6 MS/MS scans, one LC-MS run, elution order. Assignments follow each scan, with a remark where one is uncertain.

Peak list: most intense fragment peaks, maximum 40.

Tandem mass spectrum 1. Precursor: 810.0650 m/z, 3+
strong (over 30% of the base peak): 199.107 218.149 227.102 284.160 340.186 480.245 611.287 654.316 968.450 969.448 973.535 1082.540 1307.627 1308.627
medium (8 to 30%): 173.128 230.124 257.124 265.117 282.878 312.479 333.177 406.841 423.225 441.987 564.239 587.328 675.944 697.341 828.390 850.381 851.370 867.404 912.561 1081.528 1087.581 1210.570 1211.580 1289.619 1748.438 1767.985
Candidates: {"GSQ(deam)QYRSLTVPELTQQMFDAK": "50%", "GSQQ(deam)YRSLTVPELTQQMFDAK": "25%", "GSQQYRSLTVPELTQQMFDAK via the M+1 peak": "10%"}
Deamidation and a 13C precursor both add about 1 Da.
Protein: Tubulin beta chain (A0A671YHJ9) | Taxon: Sparus aurata
Annotation (first sequence): [(218.149, "y2"), (333.177, "y3"), (340.186, "int. PEL"), (480.245, "y4"), (611.287, "y5"), (654.316, "y11++"), (850.381, "y7-NH3"), (867.404, "y7"), (968.450, "y8"), (969.448, "y8 isotope"), (1081.528, "y9"), (1210.570, "y10"), (1211.580, "y10 isotope"), (1289.619, "y11-H2O"), (1307.627, "y11"), (1308.627, "y11 isotope")]

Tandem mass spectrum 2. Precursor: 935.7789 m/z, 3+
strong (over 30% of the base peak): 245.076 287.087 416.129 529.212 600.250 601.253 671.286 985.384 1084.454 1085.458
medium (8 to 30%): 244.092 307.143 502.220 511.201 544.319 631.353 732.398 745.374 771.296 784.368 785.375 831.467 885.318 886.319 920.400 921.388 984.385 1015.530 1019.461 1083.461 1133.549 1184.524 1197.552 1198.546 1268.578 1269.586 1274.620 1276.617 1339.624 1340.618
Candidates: {"GEGAELVWDKDDPPAMDFVTSAANLR via the M+1 peak": "60%"}
Annotation: [(244.092, "b3"), (544.319, "y5"), (631.353, "y6"), (732.398, "y7"), (745.374, "y14++"), (831.467, "y8")]

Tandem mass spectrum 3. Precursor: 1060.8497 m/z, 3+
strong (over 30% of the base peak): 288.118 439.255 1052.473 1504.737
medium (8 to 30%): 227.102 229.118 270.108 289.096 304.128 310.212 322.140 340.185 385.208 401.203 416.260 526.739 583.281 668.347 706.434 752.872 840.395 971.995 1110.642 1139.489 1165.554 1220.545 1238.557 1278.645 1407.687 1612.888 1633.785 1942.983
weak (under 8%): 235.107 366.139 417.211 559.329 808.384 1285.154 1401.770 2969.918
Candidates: {"YASIC(cam)QMN(deam)GLVPIVEPEILPDGDHDLQR": "85%"}
Mods: carbamidomethylation on C5 and deamidation on N8 | Mass error: +0.2 ppm | Protein: Fructose-bisphosphate aldolase B (aldob, P53447) | Taxon: Sparus aurata
Annotation: [(227.102, "int. EP"), (229.118, "int. VE"), (235.107, "b2"), (270.108, "int. PDG"), (289.096, "int. C(cam)Q"), (304.128, "b3-H2O"), (310.212, "int. LVP"), (322.140, "b3"), (340.185, "int. PEI"), (385.208, "int. N(deam)GLV"), (416.260, "y3"), (417.211, "b4-H2O"), (439.255, "int. PIVE"), (526.739, "y9++"), (583.281, "y10++"), (668.347, "y5"), (752.872, "y13++"), (808.384, "y14-H2O++"), (840.395, "y7"), (971.995, "y17++"), (1052.473, "y9"), (1139.489, "b10"), (1165.554, "y10"), (1220.545, "b11-H2O"), (1238.557, "b11"), (1278.645, "y11"), (1407.687, "y12"), (1504.737, "y13"), (1633.785, "y14"), (1942.983, "y17")]

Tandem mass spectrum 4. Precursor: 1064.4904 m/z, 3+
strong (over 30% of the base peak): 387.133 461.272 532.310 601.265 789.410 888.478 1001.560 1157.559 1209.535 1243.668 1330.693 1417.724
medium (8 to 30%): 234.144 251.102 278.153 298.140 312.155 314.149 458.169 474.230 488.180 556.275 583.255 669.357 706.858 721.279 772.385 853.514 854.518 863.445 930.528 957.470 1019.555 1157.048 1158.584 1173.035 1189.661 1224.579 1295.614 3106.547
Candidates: {"C(cam)PETVFQPSFIGM(ox)ESAGIHETTYNSIMK via the M+1 peak": "55%"}
Annotation: [(278.153, "y2"), (387.133, "b3"), (488.180, "b4"), (957.470, "y8"), (1209.535, "b22-H2O++")]

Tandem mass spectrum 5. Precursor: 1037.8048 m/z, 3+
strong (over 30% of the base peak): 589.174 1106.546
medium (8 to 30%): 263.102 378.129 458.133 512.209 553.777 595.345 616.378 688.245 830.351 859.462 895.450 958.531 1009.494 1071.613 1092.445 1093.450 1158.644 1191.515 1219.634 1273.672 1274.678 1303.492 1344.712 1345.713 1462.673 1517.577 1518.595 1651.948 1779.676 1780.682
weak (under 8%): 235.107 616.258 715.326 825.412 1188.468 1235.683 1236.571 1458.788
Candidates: {"C(pyrocam)EANMVGDKEADVDFDIIPNANDTFTVK": "35%"}
Annotation: [(235.107, "int. DF-CO"), (263.102, "int. DF"), (378.129, "int. DFD"), (458.133, "b4"), (512.209, "int. PNAND"), (553.777, "y10++"), (589.174, "b5"), (595.345, "y5"), (688.245, "b6"), (895.450, "y8"), (1009.494, "y9"), (1106.546, "y10"), (1188.468, "b11"), (1219.634, "y11"), (1303.492, "b12"), (1517.577, "b14"), (1779.676, "b16"), (1780.682, "b16 isotope")]

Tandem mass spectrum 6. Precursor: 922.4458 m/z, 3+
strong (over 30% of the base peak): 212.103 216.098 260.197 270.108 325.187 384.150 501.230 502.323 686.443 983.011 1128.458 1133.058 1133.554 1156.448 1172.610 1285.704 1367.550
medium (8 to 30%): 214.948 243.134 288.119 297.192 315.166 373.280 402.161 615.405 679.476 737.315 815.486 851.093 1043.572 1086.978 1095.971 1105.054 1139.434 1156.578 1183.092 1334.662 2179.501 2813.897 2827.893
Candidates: {"DATNVGDEGGFAPNILENNEALELLK and a sodium ion in place of a proton (+21.982 Da), position not fixed by the fragments": "90%"}
Annotation: [(212.103, "int. PN"), (216.098, "int. TN"), (243.134, "int. LE"), (260.197, "y2"), (270.108, "b3-H2O"), (288.119, "b3"), (315.166, "int. TNV"), (325.187, "int. PNI"), (373.280, "y3"), (384.150, "b4-H2O"), (402.161, "b4"), (501.230, "b5"), (502.323, "y4"), (615.405, "y5"), (686.443, "y6"), (815.486, "y7"), (1043.572, "y9"), (1128.458, "a12"), (1133.058, "y21++"), (1133.554, "y21++ isotope"), (1139.434, "b12-NH3"), (1156.448, "b12"), (1172.610, "y10"), (1285.704, "y11"), (1367.550, "b14")]

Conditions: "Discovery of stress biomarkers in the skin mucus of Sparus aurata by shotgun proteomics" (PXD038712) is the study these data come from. The material is from Sparus aurata. Sample conditions: material: skin mucus; treatment: hypoxia. Digestion was done with trypsin. Mass spectrometer used: Q Exactive.